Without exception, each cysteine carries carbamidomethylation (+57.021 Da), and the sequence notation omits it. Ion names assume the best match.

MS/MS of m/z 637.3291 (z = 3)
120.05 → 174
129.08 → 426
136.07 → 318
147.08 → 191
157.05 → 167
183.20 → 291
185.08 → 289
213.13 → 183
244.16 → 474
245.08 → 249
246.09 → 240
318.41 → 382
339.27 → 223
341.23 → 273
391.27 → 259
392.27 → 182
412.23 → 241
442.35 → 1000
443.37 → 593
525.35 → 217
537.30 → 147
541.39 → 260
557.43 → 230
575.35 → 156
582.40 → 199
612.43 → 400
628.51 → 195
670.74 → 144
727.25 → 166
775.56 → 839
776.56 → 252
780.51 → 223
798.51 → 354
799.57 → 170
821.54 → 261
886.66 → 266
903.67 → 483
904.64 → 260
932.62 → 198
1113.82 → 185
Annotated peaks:
ion	m/z
y2	244.16
a2 or y1-H2O	129.08
y5++	318.41
y15++	798.51
y7	821.54
y3	391.27
b6-H2O	557.43
y1	147.08
imm(F)	120.05
b2	157.05
b6	575.35
Possible peptides:
1. GVGTIM[+15.9949]AVGGTESVPFFPK, strong
Elemental formula: C87H136N20O26S
Intensity explained: 26%
Taxon: Toxoplasma gondii
Observed mass: 1908.965 Da
Order taken from the database: G1-V2, G3-T4, I5-M6, A7-E12, S13-V14, P15-F16

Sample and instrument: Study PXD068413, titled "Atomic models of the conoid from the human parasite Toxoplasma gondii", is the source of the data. Sample species: Toxoplasma gondii. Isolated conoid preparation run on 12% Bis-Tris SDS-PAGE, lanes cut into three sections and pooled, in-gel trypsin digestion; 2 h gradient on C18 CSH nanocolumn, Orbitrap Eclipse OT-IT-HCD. Proteins were proteolysed with trypsin. Run on Orbitrap Eclipse. Fragments were measured at unit resolution, so match them within 0.5 m/z.